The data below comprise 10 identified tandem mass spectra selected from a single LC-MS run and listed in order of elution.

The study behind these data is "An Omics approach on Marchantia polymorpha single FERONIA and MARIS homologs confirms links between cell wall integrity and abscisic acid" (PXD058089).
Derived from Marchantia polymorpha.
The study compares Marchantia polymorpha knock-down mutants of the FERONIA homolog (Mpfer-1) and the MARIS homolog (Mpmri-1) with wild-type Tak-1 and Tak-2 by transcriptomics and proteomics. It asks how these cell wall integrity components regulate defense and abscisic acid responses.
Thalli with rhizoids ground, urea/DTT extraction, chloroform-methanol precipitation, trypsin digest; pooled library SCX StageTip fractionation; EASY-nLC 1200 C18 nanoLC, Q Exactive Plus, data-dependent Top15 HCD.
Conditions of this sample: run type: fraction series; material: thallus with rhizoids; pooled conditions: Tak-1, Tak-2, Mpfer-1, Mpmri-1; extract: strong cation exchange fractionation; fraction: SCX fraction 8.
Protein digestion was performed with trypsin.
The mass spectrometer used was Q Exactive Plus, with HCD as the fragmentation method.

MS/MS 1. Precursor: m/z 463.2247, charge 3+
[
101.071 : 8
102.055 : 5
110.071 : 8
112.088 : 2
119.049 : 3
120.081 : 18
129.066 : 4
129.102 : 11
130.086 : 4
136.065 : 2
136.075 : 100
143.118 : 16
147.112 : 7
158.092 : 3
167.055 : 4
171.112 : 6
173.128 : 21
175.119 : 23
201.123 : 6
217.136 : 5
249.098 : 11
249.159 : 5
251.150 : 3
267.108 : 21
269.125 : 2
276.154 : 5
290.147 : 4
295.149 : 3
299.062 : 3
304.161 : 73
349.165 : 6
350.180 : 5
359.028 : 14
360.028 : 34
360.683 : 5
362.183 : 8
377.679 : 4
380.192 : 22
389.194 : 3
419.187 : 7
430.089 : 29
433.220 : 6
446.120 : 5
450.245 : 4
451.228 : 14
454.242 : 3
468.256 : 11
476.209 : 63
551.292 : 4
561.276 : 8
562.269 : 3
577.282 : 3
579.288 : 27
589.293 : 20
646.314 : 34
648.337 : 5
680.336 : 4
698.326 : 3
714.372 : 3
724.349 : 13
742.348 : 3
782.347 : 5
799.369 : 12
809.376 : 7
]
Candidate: EHIAQYGLGN[Deamidated]ER, probability 99%
Marked peaks: y1 at 175.119, y2 at 304.161, y3 at 419.187, y4 at 476.209, y5 at 589.293, y5++ at 295.149, y6 at 646.314, y7 at 809.376, y10++ at 561.276, b2 at 267.108, b3 at 380.192, b4 at 451.228, b5 at 579.288, b5++ at 290.147, b6 at 742.348, b7 at 799.369, y1-NH3 at 158.092, b2-H2O at 249.098, b3-H2O at 362.183, b4-H2O at 433.220, b7-NH3 at 782.347, a1 at 102.055, a5 at 551.292, internal GL-CO at 143.118, internal GL at 171.112, internal HI at 251.150, internal HIAQ at 450.245, imm. Q at 101.071, imm. H at 110.071, imm. R-NH3 at 112.088, imm. Y at 136.075

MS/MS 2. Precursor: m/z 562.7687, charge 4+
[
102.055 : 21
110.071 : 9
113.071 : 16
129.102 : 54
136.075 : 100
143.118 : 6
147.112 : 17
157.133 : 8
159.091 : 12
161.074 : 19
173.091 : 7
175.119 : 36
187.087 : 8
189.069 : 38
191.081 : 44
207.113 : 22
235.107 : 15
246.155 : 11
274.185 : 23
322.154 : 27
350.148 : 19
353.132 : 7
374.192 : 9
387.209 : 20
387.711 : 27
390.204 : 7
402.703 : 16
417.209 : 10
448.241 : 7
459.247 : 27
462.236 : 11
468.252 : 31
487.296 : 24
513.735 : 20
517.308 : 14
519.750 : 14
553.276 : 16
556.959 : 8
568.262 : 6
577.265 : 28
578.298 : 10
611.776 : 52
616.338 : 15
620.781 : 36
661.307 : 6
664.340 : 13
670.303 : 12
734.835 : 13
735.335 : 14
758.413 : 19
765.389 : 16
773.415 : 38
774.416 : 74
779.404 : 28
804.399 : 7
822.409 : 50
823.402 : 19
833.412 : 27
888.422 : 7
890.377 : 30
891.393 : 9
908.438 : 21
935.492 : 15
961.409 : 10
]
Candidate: RLEHTSAQDDSVEYENVVR with an M+1 precursor, probability 90%
Marked peaks: y1 at 175.119, y2 at 274.185, y4 at 487.296, y5 at 616.338, y6 at 779.404, y6++ at 390.204, y7 at 908.438, b8++ at 462.236, b9++ at 519.750, b10++ at 577.265, b11++ at 620.781, b12++ at 670.303, b13++ at 734.835, b10-H2O++ at 568.262, b11-H2O++ at 611.776, b12-H2O++ at 661.307, imm. E at 102.055, imm. H at 110.071, imm. Y at 136.075, b13++ isotope at 735.335

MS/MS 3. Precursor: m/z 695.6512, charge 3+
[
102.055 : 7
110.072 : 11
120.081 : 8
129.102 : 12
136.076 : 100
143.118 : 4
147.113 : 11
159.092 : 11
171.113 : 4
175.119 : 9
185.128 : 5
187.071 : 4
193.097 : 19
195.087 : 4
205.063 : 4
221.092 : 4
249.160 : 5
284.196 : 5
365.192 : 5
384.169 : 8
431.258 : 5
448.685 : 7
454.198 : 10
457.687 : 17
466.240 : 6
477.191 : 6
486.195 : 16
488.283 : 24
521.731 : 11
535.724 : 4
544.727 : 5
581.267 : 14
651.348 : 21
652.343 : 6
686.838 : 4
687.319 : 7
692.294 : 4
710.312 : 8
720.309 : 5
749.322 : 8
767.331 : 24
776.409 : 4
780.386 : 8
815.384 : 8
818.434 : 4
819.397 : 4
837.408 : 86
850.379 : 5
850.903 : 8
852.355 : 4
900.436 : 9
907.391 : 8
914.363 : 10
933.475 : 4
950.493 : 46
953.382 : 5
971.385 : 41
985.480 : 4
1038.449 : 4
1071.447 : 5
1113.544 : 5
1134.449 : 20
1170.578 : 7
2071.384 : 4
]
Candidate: HGGLTDEGM[Oxidation]GYIGEYGGNLK with an M+1 precursor, probability 99%
Marked peaks: y1 at 147.113, y4 at 431.258, y5 at 488.283, y6 at 651.348, y7 at 780.386, y8 at 837.408, y9 at 950.493, y10 at 1113.544, y11 at 1170.578, b2 at 195.087, b4 at 365.192, b5 at 466.240, b6 at 581.267, b7 at 710.312, b8 at 767.331, b8++ at 384.169, b9 at 914.363, b9++ at 457.687, b10 at 971.385, b10++ at 486.195, b11 at 1134.449, y1-H2O at 129.102, y8-H2O at 819.397, y9-NH3 at 933.475, b7-H2O at 692.294, b8-H2O at 749.322, b9-H2O++ at 448.685, b10-CH4SO at 907.391, b10-H2O at 953.382, b10-H2O++ at 477.191, internal GL-CO at 143.118, internal GL at 171.113, internal EG at 187.071, internal GY-CO at 193.097, internal GM[Oxidation] at 205.063, internal GY at 221.092, imm. E at 102.055, imm. H at 110.072, imm. Y at 136.076

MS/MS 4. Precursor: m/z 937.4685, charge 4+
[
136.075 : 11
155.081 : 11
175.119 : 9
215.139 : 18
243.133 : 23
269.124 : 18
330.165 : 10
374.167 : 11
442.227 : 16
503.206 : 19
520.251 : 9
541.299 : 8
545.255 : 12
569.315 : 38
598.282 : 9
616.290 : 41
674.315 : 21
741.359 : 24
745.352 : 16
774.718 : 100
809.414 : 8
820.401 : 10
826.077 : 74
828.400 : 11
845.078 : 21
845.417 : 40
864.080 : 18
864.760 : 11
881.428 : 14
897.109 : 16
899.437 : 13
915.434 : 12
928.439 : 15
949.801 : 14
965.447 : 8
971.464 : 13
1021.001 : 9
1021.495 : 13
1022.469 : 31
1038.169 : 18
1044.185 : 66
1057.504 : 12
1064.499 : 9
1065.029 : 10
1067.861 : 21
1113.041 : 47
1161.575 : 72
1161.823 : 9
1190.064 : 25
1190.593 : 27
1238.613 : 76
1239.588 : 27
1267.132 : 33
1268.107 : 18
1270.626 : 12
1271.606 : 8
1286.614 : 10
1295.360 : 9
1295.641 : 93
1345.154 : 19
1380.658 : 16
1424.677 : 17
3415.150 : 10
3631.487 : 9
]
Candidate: IESSQAPSVSAVGGPGPPSVALRPATGGESSSSGN[Deamidated]GVHTR with an M+1 precursor, probability 90%
Marked peaks: y1 at 175.119, y5 at 569.315, y7 at 741.359, y8 at 828.400, y9 at 915.434, y20++ at 971.464, y21++ at 1021.001, y23++ at 1113.041, y24++ at 1161.575, y24+++ at 774.718, y25++ at 1190.064, y26++ at 1238.613, y26+++ at 826.077, y27++ at 1267.132, y27+++ at 845.078, y28++ at 1295.641, y28+++ at 864.080, y29++ at 1345.154, y29+++ at 897.109, y31+++ at 949.801, y34+++ at 1044.185, y35+++ at 1067.861, b2 at 243.133, b3 at 330.165, b5 at 545.255, b6 at 616.290, b9 at 899.437, b11 at 1057.504, b14 at 1270.626, b16 at 1424.677, y28-H2O++ at 1286.614, b6-H2O at 598.282, b9-H2O at 881.428, a2 at 215.139, internal GP at 155.081, internal GGPG at 269.124, internal SSQA at 374.167, internal PSVSA at 442.227, internal PSVSAV at 541.299, y27+++ isotope at 845.417, y21++ isotope at 1021.495

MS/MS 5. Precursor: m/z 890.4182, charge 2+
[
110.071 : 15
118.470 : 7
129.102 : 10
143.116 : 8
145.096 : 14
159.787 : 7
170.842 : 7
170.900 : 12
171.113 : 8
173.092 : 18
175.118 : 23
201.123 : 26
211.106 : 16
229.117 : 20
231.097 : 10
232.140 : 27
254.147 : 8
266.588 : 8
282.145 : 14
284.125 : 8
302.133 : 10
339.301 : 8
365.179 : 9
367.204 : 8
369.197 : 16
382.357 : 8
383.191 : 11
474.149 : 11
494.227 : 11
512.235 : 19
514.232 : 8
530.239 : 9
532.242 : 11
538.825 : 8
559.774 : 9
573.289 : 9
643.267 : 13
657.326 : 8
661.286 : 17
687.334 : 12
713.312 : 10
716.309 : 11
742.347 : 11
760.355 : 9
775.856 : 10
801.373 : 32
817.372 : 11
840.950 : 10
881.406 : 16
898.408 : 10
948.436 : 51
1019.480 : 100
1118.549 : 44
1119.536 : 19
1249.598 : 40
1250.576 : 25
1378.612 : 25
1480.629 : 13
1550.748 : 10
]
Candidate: EVATEMVAFNNGFHGR with an M+1 precursor, probability 99%
Marked peaks: y1 at 175.118, y2 at 232.140, y3 at 369.197, y5 at 573.289, y6 at 687.334, y7 at 801.373, y8 at 948.436, y9 at 1019.480, y10 at 1118.549, y10++ at 559.774, y11 at 1249.598, y12 at 1378.612, y14++ at 775.856, b2 at 229.117, b5 at 530.239, b6 at 661.286, b7 at 760.355, b2-H2O at 211.106, b3-H2O at 282.145, b4-H2O at 383.191, b5-H2O at 512.235, b6-H2O at 643.267, b7-H2O at 742.347, a2 at 201.123, prec-NH3++ at 881.406, internal AT-CO at 145.096, internal VA at 171.113, internal AT at 173.092, internal TE at 231.097, internal ATE-H2O at 284.125, internal ATE at 302.133, imm. H at 110.071

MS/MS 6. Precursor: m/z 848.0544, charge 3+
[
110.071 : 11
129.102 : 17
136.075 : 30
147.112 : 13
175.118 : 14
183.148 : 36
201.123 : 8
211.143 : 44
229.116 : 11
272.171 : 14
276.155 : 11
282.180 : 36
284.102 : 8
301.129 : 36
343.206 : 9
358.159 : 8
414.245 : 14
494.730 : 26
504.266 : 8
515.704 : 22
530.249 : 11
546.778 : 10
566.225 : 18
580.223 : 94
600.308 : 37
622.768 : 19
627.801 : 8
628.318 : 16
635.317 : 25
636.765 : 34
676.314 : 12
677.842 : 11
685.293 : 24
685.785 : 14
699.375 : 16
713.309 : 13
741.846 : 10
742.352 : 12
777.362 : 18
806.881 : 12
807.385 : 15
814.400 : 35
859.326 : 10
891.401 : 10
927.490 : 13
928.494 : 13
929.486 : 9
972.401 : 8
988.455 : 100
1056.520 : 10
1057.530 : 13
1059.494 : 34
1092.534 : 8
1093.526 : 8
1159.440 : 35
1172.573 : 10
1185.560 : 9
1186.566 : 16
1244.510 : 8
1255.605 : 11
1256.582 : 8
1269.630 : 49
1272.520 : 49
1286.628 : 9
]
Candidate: YHFTDHNDEIPLAPNTGDLDEK with an M+1 precursor, probability 99%
Marked peaks: y1 at 147.112, y2 at 276.155, y4 at 504.266, y6 at 676.314, y7 at 777.362, y8 at 891.401, y9 at 988.455, y9++ at 494.730, y10 at 1059.494, y10++ at 530.249, y11 at 1172.573, y12 at 1269.630, y12++ at 635.317, b2 at 301.129, b8++ at 515.704, b9 at 1159.440, b9++ at 580.223, b10 at 1272.520, b10++ at 636.765, b11++ at 685.293, y1-H2O at 129.102, internal IP-CO at 183.148, internal DL-CO at 201.123, internal IP at 211.143, internal DL at 229.116, internal PLA at 282.180, internal DEI at 358.159, imm. H at 110.071, imm. Y at 136.075

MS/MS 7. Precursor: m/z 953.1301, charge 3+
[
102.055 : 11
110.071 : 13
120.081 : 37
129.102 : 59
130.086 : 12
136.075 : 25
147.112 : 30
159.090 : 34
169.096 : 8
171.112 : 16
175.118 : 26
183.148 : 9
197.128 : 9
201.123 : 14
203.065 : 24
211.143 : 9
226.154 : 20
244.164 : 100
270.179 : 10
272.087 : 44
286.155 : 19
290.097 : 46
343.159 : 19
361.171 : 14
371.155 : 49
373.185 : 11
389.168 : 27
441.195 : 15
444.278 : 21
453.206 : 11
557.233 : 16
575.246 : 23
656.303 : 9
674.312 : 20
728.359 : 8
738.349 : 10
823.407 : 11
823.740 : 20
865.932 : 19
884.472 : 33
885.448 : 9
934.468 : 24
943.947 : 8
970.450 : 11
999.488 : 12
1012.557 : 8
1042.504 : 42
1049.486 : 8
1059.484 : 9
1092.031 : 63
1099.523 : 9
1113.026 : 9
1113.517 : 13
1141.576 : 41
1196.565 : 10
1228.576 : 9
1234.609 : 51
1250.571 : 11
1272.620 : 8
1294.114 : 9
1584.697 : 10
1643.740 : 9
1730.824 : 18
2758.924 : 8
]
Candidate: SDSVWVVSEHPDVFMEKPDLDSIPK with an M+1 precursor, probability 99%
Marked peaks: y1 at 147.112, y2 at 244.164, y4 at 444.278, y8 at 884.472, y9 at 1012.557, y15++ at 865.932, y16++ at 934.468, y18++ at 1042.504, y19++ at 1092.031, y20++ at 1141.576, y21++ at 1234.609, b2 at 203.065, b3 at 290.097, b4 at 389.168, b5 at 575.246, b6 at 674.312, b22++ at 1250.571, y1-H2O at 129.102, y1-NH3 at 130.086, y2-H2O at 226.154, b3-H2O at 272.087, b4-H2O at 371.155, b5-H2O at 557.233, b6-H2O at 656.303, a4 at 361.171, internal IP-CO at 183.148, internal SI at 201.123, internal IP at 211.143, internal VW at 286.155, internal SVW at 373.185, internal PDLD at 441.195, internal VSEH at 453.206, imm. E at 102.055, imm. H at 110.071, imm. F at 120.081, imm. W at 159.090

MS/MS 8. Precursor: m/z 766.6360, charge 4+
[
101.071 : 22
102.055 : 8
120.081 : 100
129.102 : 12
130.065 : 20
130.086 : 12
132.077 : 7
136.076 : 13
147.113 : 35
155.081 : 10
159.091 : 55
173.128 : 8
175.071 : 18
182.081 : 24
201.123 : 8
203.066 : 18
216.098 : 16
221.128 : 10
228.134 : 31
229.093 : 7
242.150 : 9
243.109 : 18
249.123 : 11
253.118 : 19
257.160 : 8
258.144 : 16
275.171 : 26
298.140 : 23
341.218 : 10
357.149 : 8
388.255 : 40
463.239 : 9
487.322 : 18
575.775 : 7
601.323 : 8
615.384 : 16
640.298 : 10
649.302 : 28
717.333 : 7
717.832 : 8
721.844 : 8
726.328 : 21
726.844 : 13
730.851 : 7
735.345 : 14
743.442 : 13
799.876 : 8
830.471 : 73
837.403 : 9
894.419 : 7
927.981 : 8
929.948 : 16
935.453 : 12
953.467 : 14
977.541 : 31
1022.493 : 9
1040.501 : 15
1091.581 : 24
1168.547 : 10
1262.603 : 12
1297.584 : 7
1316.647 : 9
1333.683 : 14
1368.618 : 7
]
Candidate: DSINSVHSLSQEATFINQNFSQQVLQK with an M+1 precursor, probability 99%
Marked peaks: y1 at 147.113, y2 at 275.171, y3 at 388.255, y4 at 487.322, y5 at 615.384, y6 at 743.442, y7 at 830.471, y8 at 977.541, y9 at 1091.581, y11 at 1333.683, b2 at 203.066, b9 at 953.467, b10 at 1040.501, b11 at 1168.547, b12++ at 649.302, b14++ at 735.345, y1-H2O at 129.102, y1-NH3 at 130.086, y2-H2O at 257.160, y2-NH3 at 258.144, y10-H2O++ at 601.323, y11-NH3 at 1316.647, b3-H2O at 298.140, b9-H2O at 935.453, b10-H2O at 1022.493, b11-H2O++ at 575.775, b12-H2O++ at 640.298, b15-H2O++ at 799.876, a2 at 175.071, internal SI-CO at 173.128, internal SI at 201.123, internal SQ at 216.098, internal TF-CO at 221.128, internal IN at 228.134, internal LQ at 242.150, internal NQ at 243.109, internal TF at 249.123, internal QVL at 341.218, internal NQN at 357.149, imm. Q at 101.071, imm. E at 102.055, imm. F at 120.081

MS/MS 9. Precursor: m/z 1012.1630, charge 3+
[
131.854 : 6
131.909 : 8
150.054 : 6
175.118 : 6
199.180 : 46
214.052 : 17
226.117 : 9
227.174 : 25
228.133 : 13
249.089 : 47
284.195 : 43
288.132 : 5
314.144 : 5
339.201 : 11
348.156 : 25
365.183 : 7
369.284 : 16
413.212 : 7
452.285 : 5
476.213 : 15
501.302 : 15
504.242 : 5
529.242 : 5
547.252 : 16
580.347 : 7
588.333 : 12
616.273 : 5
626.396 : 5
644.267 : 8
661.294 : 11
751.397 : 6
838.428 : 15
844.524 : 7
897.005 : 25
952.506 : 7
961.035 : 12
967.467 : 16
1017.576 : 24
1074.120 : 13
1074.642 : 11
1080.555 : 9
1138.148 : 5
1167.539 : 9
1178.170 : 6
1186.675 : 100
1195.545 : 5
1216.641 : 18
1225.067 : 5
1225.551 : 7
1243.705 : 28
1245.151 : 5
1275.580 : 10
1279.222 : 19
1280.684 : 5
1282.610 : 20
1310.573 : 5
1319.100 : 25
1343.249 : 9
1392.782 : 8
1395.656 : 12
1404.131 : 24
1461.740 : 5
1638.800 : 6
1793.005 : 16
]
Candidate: LLGLSTDSVEDHQGWISDIESYSPSAVK with an M+1 precursor, probability 99%
Marked peaks: y5 at 501.302, y6 at 588.333, y7 at 751.397, y8 at 838.428, y9 at 967.467, y10 at 1080.555, y12 at 1282.610, y21++ at 1167.539, y22++ at 1225.067, y23++ at 1275.580, y24++ at 1319.100, y26++ at 1404.131, b2 at 227.174, b3 at 284.195, b13 at 1395.656, y24-NH3++ at 1310.573, a2 at 199.180, internal YSP at 348.156

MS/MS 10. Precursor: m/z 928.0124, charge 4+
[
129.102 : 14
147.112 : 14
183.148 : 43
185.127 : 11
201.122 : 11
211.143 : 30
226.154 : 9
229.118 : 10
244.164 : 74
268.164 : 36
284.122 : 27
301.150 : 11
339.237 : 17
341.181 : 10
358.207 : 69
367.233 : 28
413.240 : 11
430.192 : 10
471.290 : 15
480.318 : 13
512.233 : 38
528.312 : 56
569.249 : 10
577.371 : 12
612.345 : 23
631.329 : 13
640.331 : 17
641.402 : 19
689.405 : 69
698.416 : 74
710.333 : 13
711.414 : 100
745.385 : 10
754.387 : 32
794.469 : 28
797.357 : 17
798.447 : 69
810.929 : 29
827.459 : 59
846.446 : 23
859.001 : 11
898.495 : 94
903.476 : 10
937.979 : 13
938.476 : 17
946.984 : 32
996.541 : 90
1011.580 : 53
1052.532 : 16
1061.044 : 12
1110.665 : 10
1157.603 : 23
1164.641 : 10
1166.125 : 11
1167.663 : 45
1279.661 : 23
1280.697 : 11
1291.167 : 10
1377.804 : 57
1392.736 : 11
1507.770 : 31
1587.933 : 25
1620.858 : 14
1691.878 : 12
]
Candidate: RLENVVSPTPADIDIANSVEPLPIGVIAEGLGLNPK with an M+1 precursor, probability 99%
Marked peaks: y1 at 147.112, y2 at 244.164, y3 at 358.207, y4 at 471.290, y5 at 528.312, y6 at 641.402, y7 at 698.416, y8 at 827.459, y9 at 898.495, y10 at 1011.580, y11 at 1110.665, y12 at 1167.663, y14 at 1377.804, y14++ at 689.405, y16 at 1587.933, y16++ at 794.469, y17++ at 859.001, b5 at 612.345, b6 at 711.414, b7 at 798.447, b9 at 996.541, b11 at 1164.641, b12 at 1279.661, b12++ at 640.331, b13 at 1392.736, b14 at 1507.770, b14++ at 754.387, b15 at 1620.858, b15++ at 810.929, b16 at 1691.878, b16++ at 846.446, b17++ at 903.476, b18++ at 946.984, b20++ at 1061.044, b22++ at 1166.125, y1-H2O at 129.102, y2-H2O at 226.154, y3-NH3 at 341.181, b12-H2O++ at 631.329, b14-H2O++ at 745.385, b18-H2O++ at 937.979, b18-NH3++ at 938.476, b20-NH3++ at 1052.532, b22-NH3++ at 1157.603, b25-NH3++ at 1291.167, internal PL-CO at 183.148, internal IA at 185.127, internal DI-CO at 201.122, internal PL at 211.143, internal DI at 229.118, internal PIG at 268.164, internal PAD at 284.122, internal NSV at 301.150, internal PIGV at 367.233, internal IDIA at 413.240, internal NSVE at 430.192, internal PIGVI at 480.318, internal PADID at 512.233, internal PLPIGV at 577.371